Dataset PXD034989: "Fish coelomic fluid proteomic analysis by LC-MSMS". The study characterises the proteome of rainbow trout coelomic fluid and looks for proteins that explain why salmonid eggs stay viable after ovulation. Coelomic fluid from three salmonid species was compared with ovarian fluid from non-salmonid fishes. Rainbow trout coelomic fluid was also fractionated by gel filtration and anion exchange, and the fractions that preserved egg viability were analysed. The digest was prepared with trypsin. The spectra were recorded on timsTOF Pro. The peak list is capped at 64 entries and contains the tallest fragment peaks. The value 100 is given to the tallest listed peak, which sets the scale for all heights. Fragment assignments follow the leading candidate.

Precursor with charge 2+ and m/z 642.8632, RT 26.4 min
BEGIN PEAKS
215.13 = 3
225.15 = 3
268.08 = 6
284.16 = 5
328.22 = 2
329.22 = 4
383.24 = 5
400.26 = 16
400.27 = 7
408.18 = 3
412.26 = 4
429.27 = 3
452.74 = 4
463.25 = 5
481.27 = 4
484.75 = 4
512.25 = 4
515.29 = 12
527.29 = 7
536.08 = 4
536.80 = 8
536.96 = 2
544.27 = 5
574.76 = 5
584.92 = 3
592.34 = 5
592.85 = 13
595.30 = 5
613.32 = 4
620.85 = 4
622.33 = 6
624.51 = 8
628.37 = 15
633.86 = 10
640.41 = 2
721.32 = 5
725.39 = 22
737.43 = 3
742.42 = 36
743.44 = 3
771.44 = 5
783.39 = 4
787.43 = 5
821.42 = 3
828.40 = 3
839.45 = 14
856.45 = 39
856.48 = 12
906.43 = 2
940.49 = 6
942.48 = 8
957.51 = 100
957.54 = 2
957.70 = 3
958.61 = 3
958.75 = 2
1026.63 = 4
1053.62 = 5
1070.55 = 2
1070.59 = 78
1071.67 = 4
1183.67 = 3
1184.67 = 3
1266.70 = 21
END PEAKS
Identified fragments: 400.26 is y3, 515.29 is y4, 628.37 is y5, 742.42 is y6, 856.45 is y7, 957.51 is y8, 1070.59 is y9, 1183.67 is y10, 592.34 is y10^2+, 328.22 is b3, 429.27 is b4, 383.24 is y3-NH3, 725.39 is y6-NH3, 940.49 is y8-NH3, 527.29 is y9-NH3^2+, 633.86 is p-H2O^2+, 1184.67 is y10 13C
Ranking:
* TLITNNLDKPR: 99%
Calculated monoisotopic mass: 1283.7197 Da
Explained intensity: 61%
Bond coverage: 8 of 10
Protein: Low-density lipoprotein receptor-like (ldlrb, A0A8D0DDB6)
Position in protein: 517-527
Measured neutral mass: 1283.712 Da